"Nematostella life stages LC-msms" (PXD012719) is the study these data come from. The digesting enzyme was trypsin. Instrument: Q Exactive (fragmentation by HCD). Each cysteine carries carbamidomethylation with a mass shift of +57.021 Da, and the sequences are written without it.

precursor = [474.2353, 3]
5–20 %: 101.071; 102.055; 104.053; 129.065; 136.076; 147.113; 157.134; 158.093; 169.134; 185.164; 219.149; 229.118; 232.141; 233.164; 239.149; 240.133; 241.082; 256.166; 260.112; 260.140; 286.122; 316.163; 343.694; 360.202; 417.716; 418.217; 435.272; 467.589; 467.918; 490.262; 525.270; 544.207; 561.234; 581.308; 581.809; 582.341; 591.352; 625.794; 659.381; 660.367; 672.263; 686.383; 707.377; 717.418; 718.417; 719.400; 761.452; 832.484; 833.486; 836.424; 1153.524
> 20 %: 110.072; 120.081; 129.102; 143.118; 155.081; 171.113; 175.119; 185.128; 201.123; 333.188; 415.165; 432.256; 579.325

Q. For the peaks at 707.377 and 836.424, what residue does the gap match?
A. Measured gap 129.047 versus residue mass 129.043: a match to glutamate (E).

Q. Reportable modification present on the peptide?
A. No, none to report.

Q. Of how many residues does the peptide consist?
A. Length: 13 residues.

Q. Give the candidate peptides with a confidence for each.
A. VAPGMEEQFVTGR - very high

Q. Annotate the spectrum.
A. imm. Q = 101.071, imm. E = 102.055, imm. M = 104.053, imm. F = 120.081, a_2 = 143.118, internal PG = 155.081, y_1-NH3 = 158.093, b_2 = 171.113, y_1 = 175.119, internal VT = 201.123, y_2 = 232.141, internal PGM = 286.122, y_3-NH3 = 316.163, y_3 = 333.188, internal PGME = 415.165, y_4 = 432.256, internal PGMEE = 544.207, y_5 = 579.325, y_11^2 = 625.794, internal PGMEEQ = 672.263, y_6 = 707.377, y_7 = 836.424, y_10 = 1153.524

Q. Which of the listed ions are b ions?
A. b2.

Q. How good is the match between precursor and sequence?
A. Error in ppm: +1.7 (calculated m/z 474.2345).

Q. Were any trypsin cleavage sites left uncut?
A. Zero.

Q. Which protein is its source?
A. 40S ribosomal protein S8 (NEMVEDRAFT_v1g195152, A7T0C1), residues 158 to 170.